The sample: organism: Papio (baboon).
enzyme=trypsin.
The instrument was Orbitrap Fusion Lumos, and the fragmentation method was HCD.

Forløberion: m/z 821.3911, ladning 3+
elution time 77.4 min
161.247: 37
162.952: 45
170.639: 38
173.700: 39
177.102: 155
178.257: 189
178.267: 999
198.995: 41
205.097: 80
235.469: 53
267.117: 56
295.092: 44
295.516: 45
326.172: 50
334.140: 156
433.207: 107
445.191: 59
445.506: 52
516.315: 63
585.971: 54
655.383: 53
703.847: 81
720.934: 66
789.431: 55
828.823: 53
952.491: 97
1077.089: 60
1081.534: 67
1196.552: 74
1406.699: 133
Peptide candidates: {"GFEVVYMTEPIDEYC(+71.04)VQQLK": "uncertain, 40%", "something else": "uncertain, 60%"}
Observed mass: 2461.151 Da
Peak assignments:
y4	516.315
y6 +C(+71.04)V	789.431
y7 +Y	952.491
y8 +E	1081.534
y9 +D	1196.552
y11 +PI	1406.699
y11++	703.847
b2 +GF	205.097
b3 +E	334.140
b4 +V	433.207
a2	177.102
internal PID	326.172